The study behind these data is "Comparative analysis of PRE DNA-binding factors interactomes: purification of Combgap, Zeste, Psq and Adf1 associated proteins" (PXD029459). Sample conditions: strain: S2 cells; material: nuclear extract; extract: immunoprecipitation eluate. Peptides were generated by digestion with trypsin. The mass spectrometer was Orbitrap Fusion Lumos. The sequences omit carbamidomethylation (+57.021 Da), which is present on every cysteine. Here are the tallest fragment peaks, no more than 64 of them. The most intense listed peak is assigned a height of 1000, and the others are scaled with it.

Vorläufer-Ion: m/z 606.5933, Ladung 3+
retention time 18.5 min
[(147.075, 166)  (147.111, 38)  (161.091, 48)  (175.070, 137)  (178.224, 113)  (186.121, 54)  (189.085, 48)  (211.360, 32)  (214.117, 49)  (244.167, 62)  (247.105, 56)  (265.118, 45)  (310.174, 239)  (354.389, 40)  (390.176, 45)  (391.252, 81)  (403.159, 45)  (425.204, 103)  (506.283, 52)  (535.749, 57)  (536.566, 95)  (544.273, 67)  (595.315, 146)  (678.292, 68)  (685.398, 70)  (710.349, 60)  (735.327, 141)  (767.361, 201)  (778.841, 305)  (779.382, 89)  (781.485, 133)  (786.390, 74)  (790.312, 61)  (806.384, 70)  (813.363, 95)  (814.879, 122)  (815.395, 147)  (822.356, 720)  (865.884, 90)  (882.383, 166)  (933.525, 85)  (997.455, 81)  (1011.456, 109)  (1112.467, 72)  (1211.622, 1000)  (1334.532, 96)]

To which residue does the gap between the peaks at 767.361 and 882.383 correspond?
Peak-to-peak difference 115.022; matches asparagine (N) with deamidation, residue mass 115.027.

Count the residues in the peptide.
A total of 17 residues.

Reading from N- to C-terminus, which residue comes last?
K (lysine).

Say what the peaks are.
147.111	y1 +K
310.174	y2 +Y
425.204	y3 +D
595.315	y5 +GI
710.349	y6 +D
767.361	y7 +G
882.383	y8 +N[Deamidated]
1112.467	y10 +TE
678.292	y12²⁺ +DK
735.327	y13²⁺ +N
778.841	y14²⁺ +S
822.356	y15²⁺ +S
865.884	y16²⁺ +S
175.070	b2 +SS
813.363	y15-H2O²⁺
790.312	b8-NH3
147.075	a2

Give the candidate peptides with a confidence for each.
* SSSSNDKTEN[Deamidated]GDGIDYK (0.99)

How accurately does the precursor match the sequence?
Error in ppm: -1.0 (calculated m/z 606.5939).

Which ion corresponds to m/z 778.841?
The peak at m/z 778.841 is the ion y14²⁺, which here means the last 14 residues (SNDKTENGDGIDYK), charge 2+.